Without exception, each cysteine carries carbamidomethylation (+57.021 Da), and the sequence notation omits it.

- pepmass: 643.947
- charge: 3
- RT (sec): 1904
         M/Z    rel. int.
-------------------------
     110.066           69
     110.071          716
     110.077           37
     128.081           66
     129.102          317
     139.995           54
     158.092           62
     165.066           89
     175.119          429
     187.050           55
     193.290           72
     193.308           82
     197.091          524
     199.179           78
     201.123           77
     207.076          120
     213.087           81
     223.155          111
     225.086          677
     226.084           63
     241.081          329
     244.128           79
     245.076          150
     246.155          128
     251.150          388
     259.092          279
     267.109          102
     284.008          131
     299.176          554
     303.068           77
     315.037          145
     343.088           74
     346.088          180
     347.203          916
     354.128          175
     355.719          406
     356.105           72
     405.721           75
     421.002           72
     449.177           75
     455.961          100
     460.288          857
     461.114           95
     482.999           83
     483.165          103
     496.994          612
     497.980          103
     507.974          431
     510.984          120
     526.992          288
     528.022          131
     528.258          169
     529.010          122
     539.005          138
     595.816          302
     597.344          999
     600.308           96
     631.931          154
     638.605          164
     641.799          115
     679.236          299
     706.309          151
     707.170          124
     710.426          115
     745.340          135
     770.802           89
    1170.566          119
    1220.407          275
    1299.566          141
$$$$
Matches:
1. KDEEEEDDDDIHITAR (prob. 0.99)
Mods: none | Cleavages seen: 9 of 15 | Organism: Homo sapiens | Observed mass: 1928.819 Da | Residues the ladder does not order: K1-D2, E6-D7
Explained peaks:
y1 +R 175.119
y2 +A 246.155
y3 +T 347.203
y4 +I 460.288
y5 +H 597.344
y5^2+ 299.176
y6 +I 710.426
y6^2+ 355.719
y9^2+ +DDD 528.258
y11 +ED 1299.566
b2 +KD 244.128
b10 1220.407
y1-NH3 158.092
y12-NH3^2+ 706.309
internal-IH-CO 223.155
internal-EE-H2O 241.081
internal-DE 245.076
internal-IH 251.150
internal-EE 259.092
internal-DDD 346.088
internal-DDDD 461.114
imm. H 110.071

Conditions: Species of origin: Homo sapiens. Peptide fragmentation: HCD.